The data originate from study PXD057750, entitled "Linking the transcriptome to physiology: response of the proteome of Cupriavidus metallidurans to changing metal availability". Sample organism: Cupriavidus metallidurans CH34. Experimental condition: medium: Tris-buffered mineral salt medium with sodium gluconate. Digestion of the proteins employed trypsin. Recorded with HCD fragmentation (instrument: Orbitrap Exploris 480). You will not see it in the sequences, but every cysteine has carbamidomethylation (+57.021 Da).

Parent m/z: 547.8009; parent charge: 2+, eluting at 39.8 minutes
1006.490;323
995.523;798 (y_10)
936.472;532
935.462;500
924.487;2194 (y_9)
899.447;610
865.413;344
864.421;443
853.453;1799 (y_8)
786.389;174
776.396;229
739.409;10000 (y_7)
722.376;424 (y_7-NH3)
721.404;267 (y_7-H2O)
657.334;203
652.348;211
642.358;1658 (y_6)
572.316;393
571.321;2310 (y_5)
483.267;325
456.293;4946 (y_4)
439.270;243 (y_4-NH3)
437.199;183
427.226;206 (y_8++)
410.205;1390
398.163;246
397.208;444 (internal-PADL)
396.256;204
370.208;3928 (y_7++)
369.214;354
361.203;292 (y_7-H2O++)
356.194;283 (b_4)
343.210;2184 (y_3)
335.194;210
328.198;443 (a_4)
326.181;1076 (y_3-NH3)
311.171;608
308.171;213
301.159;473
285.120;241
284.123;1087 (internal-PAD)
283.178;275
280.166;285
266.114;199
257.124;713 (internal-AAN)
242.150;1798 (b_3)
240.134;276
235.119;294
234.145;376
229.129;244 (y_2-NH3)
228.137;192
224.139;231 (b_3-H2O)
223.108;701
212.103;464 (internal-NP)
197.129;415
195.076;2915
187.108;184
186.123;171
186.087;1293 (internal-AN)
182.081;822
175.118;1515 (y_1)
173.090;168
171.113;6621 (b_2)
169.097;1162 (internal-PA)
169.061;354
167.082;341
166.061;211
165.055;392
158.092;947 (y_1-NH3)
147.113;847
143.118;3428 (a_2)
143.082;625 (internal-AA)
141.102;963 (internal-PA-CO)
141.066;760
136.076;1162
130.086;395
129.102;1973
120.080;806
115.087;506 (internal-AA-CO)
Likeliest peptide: VAANPADLPAR
Match confidence: 0.99
Modifications: none; Intensity explained: 71%; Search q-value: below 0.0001